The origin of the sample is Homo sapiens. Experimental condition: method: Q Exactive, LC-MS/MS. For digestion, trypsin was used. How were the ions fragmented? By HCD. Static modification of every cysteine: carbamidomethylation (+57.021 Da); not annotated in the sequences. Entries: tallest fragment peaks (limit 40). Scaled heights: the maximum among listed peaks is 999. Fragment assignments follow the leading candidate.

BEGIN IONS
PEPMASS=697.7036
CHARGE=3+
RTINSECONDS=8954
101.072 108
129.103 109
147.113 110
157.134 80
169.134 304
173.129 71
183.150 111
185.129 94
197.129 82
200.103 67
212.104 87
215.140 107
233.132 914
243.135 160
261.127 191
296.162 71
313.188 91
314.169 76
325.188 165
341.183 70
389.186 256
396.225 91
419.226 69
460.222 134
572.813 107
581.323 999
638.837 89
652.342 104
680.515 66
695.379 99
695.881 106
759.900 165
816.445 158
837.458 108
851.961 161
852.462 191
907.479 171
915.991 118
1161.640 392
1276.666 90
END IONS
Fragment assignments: y1 (147.113), y4 (419.226), y7 (837.458), y10 (1161.640), y10^2 (581.323), y11 (1276.666), y11^2 (638.837), y12^2 (695.379), y13^2 (759.900), y14^2 (816.445), y15^2 (851.961), y16^2 (915.991), b2 (261.127), b3 (389.186), b4 (460.222), y1-18 (129.103), y10-17^2 (572.813), y16-17^2 (907.479), b2-64 (197.129), b3-64 (325.188), b4-64 (396.225), a2 (233.132), int AL-28 (157.134), int AL (185.129), int QA (200.103), int PN (212.104), int LE-28 (215.140), int LE (243.135), int ALE-18 (296.162), int IQA (313.188), int ALE (314.169), immonium Q (101.072), y12^2 isotope (695.881), y15^2 isotope (852.462)
Call: M[Oxidation]IQALELDPNLYRVGQSK
Reliability: 0.99
Modified residues: oxidation on M1; Chemical formula: C91H151N25O29S; Protein match: Myosin-14 (MYH14, Q7Z406); Measured neutral mass: 2090.089 Da; Order taken from the database: M1-I2, P9-L11, Y12-V14, G15-S17